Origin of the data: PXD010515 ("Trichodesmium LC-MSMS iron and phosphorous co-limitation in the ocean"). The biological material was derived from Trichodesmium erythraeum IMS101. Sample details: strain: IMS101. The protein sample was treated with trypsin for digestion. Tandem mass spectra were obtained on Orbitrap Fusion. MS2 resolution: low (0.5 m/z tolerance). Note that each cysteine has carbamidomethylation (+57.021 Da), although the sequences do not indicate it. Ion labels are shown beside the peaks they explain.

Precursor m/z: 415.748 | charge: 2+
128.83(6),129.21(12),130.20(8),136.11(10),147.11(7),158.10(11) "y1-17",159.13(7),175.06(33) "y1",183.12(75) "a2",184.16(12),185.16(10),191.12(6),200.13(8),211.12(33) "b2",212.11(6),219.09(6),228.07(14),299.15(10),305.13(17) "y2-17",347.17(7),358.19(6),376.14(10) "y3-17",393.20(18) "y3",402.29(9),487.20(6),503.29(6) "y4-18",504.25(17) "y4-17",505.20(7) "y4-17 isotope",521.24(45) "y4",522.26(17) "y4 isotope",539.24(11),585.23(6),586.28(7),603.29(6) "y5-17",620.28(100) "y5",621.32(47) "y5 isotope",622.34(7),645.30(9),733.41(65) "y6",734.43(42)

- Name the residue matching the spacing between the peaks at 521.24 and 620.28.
  Subtraction gives 99.04, which matches the residue mass of valine (V) (99.07).

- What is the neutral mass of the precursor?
  829.481 Da, where the mass equals 2 times (m/z − 1.00728).

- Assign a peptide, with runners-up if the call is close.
  PLVQAFR
Certainty: 0.99